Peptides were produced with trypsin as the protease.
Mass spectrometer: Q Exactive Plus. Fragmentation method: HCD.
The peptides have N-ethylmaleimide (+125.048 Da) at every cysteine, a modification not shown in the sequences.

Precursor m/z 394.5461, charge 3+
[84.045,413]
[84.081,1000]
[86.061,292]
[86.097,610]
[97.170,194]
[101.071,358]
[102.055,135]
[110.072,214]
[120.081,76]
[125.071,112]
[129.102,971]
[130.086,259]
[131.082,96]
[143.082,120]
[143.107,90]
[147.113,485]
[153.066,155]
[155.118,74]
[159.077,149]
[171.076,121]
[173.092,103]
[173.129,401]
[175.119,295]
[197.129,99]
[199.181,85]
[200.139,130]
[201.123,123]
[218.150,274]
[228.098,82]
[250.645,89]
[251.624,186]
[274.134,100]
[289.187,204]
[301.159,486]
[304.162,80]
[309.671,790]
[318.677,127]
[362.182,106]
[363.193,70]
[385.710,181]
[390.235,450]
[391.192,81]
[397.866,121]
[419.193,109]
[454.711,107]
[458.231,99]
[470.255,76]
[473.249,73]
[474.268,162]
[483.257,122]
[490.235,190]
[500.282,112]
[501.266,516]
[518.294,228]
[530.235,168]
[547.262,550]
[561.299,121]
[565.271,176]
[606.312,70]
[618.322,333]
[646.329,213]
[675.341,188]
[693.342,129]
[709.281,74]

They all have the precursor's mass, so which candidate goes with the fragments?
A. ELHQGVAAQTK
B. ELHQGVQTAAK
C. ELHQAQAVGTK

B
Matched b and y ions: 4 for A, 7 for B and 2 for C.

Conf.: near certain, 99%
Peaks accounted for:
* 84.045 = imm(E-H2O)
* 84.081 = imm(K-NH3)
* 86.097 = imm(L/I)
* 101.071 = imm(Q)
* 102.055 = a1+
* 110.072 = imm(H)
* 129.102 = y1-H2O+
* 130.086 = y1-NH3+
* 147.113 = y1+
* 200.139 = y2-H2O+
* 201.123 = y2-NH3+
* 218.150 = y2+
* 250.645 = y5-H2O++
* 274.134 = b5-H2O++
* 289.187 = y3+
* 362.182 = b3-H2O+
* 390.235 = y4+
* 470.255 = y9++
* 500.282 = y5-H2O+
* 501.266 = y5-NH3+
* 518.294 = y5+
* 547.262 = b5-H2O+
* 565.271 = b5+
* 646.329 = b6-H2O+